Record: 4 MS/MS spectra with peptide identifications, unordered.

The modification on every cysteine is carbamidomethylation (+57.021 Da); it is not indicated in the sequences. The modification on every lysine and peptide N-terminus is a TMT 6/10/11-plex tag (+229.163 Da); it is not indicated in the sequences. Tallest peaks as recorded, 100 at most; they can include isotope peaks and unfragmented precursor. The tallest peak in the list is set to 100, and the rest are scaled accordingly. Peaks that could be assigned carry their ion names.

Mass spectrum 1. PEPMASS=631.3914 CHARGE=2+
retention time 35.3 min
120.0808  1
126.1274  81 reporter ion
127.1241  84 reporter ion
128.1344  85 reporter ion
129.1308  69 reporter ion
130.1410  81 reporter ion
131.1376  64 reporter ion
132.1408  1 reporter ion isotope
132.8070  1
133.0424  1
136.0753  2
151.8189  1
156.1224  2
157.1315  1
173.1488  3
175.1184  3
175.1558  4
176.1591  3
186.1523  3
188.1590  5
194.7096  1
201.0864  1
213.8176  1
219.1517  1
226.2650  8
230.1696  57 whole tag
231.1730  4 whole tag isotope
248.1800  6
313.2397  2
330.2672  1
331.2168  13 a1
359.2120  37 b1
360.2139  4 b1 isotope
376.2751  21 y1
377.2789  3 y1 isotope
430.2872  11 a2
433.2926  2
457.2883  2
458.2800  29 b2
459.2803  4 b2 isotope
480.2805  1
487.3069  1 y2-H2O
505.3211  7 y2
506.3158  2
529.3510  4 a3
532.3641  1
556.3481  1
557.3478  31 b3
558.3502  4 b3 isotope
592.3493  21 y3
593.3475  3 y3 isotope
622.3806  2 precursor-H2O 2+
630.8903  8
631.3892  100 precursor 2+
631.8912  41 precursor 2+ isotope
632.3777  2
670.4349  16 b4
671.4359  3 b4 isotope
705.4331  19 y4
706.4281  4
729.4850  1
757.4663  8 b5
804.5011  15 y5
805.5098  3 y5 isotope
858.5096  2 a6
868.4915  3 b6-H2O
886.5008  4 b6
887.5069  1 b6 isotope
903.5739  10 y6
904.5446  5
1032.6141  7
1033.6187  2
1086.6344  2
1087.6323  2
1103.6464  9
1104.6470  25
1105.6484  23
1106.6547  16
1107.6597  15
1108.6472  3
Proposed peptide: EVVLSEK (0.85)

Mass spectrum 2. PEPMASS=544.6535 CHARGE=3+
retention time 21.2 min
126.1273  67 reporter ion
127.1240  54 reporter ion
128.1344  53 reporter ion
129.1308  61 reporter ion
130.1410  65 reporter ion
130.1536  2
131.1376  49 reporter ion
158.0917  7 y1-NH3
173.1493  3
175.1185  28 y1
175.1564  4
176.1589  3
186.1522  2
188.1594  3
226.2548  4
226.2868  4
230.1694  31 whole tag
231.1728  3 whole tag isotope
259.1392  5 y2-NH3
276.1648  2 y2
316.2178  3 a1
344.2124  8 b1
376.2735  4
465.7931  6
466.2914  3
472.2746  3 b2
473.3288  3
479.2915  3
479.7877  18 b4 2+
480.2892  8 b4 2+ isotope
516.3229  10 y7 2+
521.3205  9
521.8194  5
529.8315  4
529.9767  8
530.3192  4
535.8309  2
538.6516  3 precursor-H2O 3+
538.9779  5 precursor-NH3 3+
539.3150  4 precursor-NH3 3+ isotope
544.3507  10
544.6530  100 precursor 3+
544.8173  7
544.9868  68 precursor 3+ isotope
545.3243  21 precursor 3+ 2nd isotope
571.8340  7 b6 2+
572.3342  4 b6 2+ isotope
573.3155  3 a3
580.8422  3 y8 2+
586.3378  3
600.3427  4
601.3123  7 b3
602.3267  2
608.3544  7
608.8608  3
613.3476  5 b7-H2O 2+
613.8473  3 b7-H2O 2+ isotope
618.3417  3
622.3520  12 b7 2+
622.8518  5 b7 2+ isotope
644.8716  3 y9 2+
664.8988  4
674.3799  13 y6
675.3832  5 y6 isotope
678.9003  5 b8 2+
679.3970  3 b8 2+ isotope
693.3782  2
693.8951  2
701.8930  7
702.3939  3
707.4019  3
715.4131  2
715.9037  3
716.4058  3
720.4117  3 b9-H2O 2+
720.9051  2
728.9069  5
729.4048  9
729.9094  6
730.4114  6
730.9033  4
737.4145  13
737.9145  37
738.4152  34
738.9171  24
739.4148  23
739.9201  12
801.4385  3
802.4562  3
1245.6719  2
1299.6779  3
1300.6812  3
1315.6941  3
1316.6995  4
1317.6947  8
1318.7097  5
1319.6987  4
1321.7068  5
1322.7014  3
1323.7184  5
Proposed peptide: NQEKPSTLTR (0.99)

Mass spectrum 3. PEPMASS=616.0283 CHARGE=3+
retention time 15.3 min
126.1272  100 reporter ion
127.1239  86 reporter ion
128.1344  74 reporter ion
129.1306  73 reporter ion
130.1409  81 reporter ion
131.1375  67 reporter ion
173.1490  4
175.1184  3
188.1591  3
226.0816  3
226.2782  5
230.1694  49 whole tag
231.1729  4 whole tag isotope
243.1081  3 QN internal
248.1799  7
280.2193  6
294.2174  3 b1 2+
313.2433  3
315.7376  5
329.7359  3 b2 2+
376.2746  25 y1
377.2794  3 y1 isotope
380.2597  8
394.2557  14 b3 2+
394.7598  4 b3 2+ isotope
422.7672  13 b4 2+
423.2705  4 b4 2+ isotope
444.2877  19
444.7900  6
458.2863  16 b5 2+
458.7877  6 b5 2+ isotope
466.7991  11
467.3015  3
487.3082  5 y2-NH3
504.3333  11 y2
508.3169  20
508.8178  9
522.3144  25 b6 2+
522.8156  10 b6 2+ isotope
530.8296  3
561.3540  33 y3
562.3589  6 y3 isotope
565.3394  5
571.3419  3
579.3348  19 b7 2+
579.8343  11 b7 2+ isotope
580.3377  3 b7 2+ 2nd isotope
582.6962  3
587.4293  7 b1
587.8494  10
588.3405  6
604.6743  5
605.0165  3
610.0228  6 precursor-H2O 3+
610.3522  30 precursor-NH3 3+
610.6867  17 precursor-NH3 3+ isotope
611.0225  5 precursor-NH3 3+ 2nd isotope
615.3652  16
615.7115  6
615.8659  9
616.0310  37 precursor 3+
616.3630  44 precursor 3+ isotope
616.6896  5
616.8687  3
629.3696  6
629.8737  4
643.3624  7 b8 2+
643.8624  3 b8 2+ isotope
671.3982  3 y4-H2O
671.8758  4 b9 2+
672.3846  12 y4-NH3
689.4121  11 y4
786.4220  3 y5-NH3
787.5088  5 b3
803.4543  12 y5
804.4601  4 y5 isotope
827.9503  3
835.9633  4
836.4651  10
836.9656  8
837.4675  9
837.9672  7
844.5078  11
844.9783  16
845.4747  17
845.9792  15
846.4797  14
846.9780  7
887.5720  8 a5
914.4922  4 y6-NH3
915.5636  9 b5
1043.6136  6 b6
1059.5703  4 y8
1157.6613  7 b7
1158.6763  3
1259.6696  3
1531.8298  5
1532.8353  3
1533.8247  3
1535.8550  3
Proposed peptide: KAEGAQNQGQK (0.99)

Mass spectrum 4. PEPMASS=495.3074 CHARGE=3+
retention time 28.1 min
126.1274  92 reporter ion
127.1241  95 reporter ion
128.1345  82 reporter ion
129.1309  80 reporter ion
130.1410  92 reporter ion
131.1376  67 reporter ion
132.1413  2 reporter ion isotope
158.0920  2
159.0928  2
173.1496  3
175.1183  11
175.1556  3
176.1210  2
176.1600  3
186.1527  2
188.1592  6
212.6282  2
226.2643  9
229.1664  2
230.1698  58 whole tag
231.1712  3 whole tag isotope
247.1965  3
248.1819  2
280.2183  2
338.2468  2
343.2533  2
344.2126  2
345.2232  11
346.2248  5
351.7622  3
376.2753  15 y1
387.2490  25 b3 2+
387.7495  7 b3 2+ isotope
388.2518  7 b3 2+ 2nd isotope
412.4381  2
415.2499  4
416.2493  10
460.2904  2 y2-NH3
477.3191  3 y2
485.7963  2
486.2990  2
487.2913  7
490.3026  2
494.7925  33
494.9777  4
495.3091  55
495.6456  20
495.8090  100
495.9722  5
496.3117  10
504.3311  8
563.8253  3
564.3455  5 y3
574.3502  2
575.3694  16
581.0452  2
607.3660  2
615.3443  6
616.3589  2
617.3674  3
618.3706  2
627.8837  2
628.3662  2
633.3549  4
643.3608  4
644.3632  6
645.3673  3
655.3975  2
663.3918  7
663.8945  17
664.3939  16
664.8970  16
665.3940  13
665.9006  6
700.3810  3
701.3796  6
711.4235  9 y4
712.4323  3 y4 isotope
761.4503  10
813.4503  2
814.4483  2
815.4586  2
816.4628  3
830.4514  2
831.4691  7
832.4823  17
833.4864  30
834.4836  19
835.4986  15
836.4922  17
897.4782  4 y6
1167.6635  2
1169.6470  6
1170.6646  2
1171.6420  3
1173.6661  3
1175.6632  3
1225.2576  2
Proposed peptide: KADFSTK (0.90)

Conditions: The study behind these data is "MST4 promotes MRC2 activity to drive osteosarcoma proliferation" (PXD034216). Species of origin: Homo sapiens. Experimental condition: strain: SaOS-2; material: osteosarcoma cells; tmt mix: MST4 overexpression and empty vector control, three replicates each. The proteins underwent trypsin digestion. The peptide ions were fragmented by HCD; the mass spectrometer was Orbitrap Fusion.